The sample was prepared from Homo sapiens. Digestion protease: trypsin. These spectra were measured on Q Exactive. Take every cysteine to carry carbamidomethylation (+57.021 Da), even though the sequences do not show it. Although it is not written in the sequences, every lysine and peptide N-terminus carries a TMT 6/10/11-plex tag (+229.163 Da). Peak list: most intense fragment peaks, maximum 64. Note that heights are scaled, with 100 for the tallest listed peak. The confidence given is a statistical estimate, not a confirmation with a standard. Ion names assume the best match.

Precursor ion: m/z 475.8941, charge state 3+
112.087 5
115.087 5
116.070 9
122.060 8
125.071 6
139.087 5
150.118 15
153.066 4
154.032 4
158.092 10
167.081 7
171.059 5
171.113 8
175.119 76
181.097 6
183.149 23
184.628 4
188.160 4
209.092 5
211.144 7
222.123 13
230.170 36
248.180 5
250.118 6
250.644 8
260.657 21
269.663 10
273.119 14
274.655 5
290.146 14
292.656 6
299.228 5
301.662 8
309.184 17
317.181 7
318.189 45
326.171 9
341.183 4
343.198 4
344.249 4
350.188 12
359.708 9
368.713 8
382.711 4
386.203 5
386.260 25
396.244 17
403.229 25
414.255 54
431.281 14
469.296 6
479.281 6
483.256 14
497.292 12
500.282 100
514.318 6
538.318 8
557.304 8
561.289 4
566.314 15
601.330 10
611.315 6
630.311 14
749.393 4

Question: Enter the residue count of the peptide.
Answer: It contains 10 residues.

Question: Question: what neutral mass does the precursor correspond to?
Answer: 1424.660 Da [(m/z − 1.00728) × 3].

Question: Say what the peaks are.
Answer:
175.119 → y1
290.146 → y2
403.229 → y3
500.282 → y4
250.644 → y4²⁺
601.330 → y5
414.255 → b2
561.289 → b3
158.092 → y1-NH3
273.119 → y2-NH3
386.203 → y3-NH3
483.256 → y4-NH3
292.656 → y5-NH3²⁺
341.183 → y6-NH3²⁺
396.244 → b2-H2O
497.292 → b3-CH4SO
630.311 → b4-H3PO4
299.228 → a1
386.260 → a2
183.149 → internal PL-CO
211.144 → internal PL
326.171 → internal PLD
112.087 → immonium R-NH3
230.170 → intact tag

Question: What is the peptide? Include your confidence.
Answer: PSM[Oxidation]S[Phospho]PTPLDR, probability 95%

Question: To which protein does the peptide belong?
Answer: Serine/arginine repetitive matrix protein 2 (SRRM2, Q9UQ35), residues 2120 to 2129.

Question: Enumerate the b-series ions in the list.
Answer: b2 and b3.

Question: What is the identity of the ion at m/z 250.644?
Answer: Ion: y4²⁺. m/z: 250.644. Corresponds to the last 4 residues (PLDR), charge 2+.